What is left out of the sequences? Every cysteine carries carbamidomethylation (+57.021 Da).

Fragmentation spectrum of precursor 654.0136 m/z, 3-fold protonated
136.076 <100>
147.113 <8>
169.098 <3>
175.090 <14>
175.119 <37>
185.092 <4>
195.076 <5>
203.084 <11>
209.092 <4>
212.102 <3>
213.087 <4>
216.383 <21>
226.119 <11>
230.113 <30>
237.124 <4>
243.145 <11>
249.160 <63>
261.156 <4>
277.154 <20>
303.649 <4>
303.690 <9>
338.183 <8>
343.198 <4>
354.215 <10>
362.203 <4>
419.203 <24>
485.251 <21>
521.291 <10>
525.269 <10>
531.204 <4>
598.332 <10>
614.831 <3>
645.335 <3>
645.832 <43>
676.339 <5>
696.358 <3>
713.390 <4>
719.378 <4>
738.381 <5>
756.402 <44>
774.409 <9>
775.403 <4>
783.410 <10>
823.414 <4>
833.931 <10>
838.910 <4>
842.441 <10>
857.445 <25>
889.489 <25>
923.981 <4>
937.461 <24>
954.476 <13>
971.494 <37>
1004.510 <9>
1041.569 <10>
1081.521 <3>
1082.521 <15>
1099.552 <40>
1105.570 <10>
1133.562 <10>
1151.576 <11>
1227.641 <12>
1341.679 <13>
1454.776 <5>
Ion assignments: y1 +R 175.119; y2 +Y 338.183; y3 +F 485.251; y4 +L 598.332; y6 +TG 756.402; y7 +T 857.445; y8 +N 971.494; y9 +Q 1099.552; y10 +K 1227.641; y11 +N 1341.679; y12 +L 1454.776; y14++ +TQ 842.441; y15++ +Y 923.981; b2 +IY 277.154; y8-NH3 954.476; y9-NH3 1082.521; y12-NH3++ 719.378; y13-NH3++ 783.410; y14-NH3++ 833.931; a2 249.160; int TQ-H2O 212.102; int TQ 230.113; int NK 243.145; int TQL 343.198; imm Y 136.076
Call: IYTQLNKQNTTGLFYR 0.99
Elemental formula: C89H138N24O26
Monoisotopic mass: 1959.0214 Da
Mass error: -1.2 ppm
Source protein: Phosphoribosylamine--glycine ligase (purD, A0AAX1K244)
Position in protein: 396-411
Protein's organism: Streptococcus mutans

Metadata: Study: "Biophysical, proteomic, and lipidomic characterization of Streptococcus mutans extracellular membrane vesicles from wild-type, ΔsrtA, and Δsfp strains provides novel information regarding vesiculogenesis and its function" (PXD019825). The material is from Streptococcus mutans serotype C. The sample: material: cytoplasmic membrane; medium: Terleckyj defined medium; genotype: wild type. Digest: trypsin. Instrument for these spectra: Q Exactive HF.